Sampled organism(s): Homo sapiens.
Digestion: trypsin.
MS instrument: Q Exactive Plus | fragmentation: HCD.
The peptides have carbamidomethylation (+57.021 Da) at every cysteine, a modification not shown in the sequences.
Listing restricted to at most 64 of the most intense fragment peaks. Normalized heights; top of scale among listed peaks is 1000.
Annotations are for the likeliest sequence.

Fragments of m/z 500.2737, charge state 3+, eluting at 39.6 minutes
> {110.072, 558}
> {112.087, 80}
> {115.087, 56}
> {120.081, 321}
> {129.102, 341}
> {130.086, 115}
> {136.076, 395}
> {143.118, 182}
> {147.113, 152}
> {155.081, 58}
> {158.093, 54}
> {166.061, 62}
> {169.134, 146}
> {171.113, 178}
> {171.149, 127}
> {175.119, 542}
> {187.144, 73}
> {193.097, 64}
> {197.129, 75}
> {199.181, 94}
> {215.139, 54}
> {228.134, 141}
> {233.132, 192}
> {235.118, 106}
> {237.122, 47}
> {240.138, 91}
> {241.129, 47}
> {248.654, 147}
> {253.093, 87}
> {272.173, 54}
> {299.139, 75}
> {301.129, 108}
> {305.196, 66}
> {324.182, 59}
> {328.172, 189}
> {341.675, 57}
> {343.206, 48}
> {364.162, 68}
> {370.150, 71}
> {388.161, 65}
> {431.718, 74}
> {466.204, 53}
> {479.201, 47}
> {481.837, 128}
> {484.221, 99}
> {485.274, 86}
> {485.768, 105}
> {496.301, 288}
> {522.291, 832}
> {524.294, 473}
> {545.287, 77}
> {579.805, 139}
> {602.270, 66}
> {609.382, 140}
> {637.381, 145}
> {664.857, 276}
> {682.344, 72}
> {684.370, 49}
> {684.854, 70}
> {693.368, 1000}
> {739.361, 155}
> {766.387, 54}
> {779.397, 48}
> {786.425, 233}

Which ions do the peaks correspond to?
110.072 (imm H), 112.087 (imm R-NH3), 136.076 (imm Y), 143.118 (a2), 158.093 (y1-NH3), 171.113 (b2), 175.119 (y1), 187.144 (int. IT-CO), 197.129 (int. IT-H2O), 215.139 (int. IT), 228.134 (b3), 235.118 (int. PH), 301.129 (int. HY), 522.291 (y8 2+), 579.805 (y9 2+), 664.857 (y11 2+), 684.854 (y12-NH3 2+), 693.368 (y12 2+), 786.425 (y6)

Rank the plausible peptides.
{"LGGLDTRPHYITR": "99%"}

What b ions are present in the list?
b2 and b3.

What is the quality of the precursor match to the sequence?
The expected m/z is 500.2757, making the error -4.0 ppm.

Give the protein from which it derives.
Vacuolar protein sorting-associated protein 52 homolog (VPS52, Q8N1B4), residues 499 to 511.

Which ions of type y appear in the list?
y1, y6, y8, y9, y11 and y12.